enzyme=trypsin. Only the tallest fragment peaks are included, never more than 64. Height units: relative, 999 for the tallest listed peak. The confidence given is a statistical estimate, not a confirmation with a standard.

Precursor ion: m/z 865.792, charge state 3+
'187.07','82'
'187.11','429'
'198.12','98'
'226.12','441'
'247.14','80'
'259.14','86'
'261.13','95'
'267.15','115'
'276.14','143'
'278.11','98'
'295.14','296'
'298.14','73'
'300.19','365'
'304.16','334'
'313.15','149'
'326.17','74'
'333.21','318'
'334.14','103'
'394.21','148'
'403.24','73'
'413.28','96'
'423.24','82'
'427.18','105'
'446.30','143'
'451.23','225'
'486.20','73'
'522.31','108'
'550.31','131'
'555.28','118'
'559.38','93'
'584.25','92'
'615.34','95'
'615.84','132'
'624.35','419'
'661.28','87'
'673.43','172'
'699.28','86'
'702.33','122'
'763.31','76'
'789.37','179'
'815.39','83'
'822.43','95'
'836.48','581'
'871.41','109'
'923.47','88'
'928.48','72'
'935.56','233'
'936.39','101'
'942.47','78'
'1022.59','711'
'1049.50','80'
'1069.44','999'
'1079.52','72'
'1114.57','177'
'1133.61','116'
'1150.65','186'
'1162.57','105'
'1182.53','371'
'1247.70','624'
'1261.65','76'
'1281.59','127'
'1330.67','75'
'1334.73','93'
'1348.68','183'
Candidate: SVLLM[+15.9949]KPEAEFSPQSVYNLLSVK
Assignment confidence: secure
Not ruled out: -
Elemental formula: C118H191N27O36S
Matched intensity: 59%
Backbone bonds with an ion: 14 of 22
Interpreted peaks: 333.21 y3, 446.30 y4, 559.38 y5, 673.43 y6, 836.48 y7, 935.56 y8, 1022.59 y9, 1150.65 y10, 1247.70 y11, 624.35 y11(2+), 1334.73 y12, 187.11 b2, 300.19 b3, 413.28 b4, 1114.57 b10, 1261.65 b11, 1348.68 b12, 1133.61 y10-NH3, 615.34 y11-H2O(2+), 615.84 y11-NH3(2+), 1330.67 b12-H2O, 198.12 internal-PQ-CO, 226.12 internal-PQ, 261.13 internal-LM[+15.9949], 276.14 internal-M[+15.9949]K, 278.11 internal-YN, 295.14 internal-SPQ-H2O, 298.14 internal-PEA, 313.15 internal-SPQ, 427.18 internal-PEAE, 661.28 internal-PEAEFS